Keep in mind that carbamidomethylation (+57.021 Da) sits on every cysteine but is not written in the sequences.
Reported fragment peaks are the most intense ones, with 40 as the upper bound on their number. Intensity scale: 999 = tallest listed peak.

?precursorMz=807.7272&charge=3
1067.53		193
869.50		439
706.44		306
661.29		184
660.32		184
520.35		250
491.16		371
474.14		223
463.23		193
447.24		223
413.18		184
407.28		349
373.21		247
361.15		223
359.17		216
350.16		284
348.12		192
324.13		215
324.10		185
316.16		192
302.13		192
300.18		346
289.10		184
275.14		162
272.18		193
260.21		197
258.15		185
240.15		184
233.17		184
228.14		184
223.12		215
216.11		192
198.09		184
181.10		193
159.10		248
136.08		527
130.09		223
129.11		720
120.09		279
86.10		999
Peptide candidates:
  GVIDSYCQSDVLNTYWLFLK	uncertain, 60%
Precursor neutral mass: 2420.160 Da
Interpreted peaks: y3 407.28, y4 520.35, y5 706.44, y6 869.50, y8-NH3 1067.53

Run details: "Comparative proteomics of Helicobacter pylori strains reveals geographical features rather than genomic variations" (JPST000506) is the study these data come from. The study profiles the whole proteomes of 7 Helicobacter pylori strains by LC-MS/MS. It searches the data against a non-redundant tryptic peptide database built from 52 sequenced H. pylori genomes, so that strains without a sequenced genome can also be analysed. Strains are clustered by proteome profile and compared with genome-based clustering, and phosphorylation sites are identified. Sample conditions: organism: Helicobacter pylori. The digest was prepared with trypsin.